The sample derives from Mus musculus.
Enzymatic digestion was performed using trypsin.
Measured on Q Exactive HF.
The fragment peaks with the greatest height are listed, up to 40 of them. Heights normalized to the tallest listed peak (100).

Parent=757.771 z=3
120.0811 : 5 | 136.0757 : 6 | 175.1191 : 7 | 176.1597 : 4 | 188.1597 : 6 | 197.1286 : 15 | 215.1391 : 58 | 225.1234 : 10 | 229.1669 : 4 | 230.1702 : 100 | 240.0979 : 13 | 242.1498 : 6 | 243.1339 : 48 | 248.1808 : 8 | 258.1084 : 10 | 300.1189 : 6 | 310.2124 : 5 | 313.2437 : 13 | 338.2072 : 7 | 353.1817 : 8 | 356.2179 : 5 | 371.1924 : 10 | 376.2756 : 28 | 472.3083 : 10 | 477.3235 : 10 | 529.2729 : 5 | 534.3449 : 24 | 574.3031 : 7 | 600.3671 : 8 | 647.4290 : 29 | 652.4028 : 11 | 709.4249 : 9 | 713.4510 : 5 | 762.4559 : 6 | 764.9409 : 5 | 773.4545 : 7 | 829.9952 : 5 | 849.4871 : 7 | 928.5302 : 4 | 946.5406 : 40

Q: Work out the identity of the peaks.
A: a2 at 215.14 | b2-H2O at 225.12 | cleaved tag at 230.17 | internal EQ-H2O at 240.10 | internal QL at 242.15 | b2 at 243.13 | internal EQ at 258.11 | internal PSD at 300.12 | b3-H2O at 338.21 | internal IEQ-H2O at 353.18 | b3 at 356.22 | internal IEQ at 371.19 | y1 at 376.28 | internal NK[+229.1629] at 472.31 | y2 at 477.32 | y3 at 534.34 | internal QNK[+229.1629] at 600.37 | y4 at 647.43 | y8++ at 652.40 | y9++ at 709.42 | internal LQNK[+229.1629] at 713.45 | y5 at 762.46 | y10-NH3++ at 764.94 | y10++ at 773.45 | y11++ at 830.00 | y6 at 849.49 | y7-H2O at 928.53 | y7 at 946.54

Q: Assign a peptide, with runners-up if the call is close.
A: ELIEQLQNK[+229.1629]PSDLGTK[+229.1629], probability 0.99

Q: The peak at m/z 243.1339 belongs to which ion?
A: m/z 243.1339 = b2; the first 2 residues (EL), charge 1+.

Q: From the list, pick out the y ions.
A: y1, y2, y3, y4, y5, y6, y7, y8, y9, y10 and y11.